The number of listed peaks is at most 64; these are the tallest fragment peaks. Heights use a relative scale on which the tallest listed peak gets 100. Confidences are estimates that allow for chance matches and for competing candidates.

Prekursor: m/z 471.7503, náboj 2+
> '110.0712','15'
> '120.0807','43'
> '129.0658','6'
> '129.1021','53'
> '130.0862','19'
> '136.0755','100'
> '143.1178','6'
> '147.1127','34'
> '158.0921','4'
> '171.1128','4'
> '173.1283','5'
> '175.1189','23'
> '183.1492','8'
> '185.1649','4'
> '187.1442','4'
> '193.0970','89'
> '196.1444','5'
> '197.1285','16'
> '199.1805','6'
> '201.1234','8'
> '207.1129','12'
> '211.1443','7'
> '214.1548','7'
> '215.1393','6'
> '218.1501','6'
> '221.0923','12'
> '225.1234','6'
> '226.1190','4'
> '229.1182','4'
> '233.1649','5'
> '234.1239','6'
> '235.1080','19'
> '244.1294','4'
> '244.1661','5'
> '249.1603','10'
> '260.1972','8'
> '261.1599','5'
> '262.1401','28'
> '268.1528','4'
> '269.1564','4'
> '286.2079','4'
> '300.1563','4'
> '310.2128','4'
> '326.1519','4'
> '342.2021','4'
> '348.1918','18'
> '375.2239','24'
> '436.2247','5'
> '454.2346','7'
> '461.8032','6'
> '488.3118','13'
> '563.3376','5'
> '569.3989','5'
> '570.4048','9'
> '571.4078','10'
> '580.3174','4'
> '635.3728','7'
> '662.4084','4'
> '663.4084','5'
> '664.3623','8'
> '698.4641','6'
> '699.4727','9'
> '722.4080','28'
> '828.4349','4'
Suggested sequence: GYSFIIDK (confidence 99%)
Modifications: none; Calculated monoisotopic mass: 941.4858 Da; Matched intensity: 65%; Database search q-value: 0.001; Neutral mass: 941.486 Da; Termini: one end was not made by the enzyme; Order not shown by the fragments: G1-Y2
Fragment matches: 120.0807 [imm F], 129.1021 [y1-H2O], 130.0862 [y1-NH3], 136.0755 [imm Y], 147.1127 [y1], 193.0970 [a2], 201.1234 [internal ID-CO], 207.1129 [internal SF-CO], 221.0923 [b2], 229.1182 [internal ID], 233.1649 [internal FI-CO], 235.1080 [internal SF], 244.1294 [y2-H2O], 261.1599 [internal FI], 262.1401 [y2], 342.2021 [internal IID], 348.1918 [internal SFI], 375.2239 [y3], 488.3118 [y4], 635.3728 [y5], 722.4080 [y6]

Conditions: Proteolysis was carried out with trypsin. Which instrument and fragmentation? Orbitrap Exploris 480 and HCD.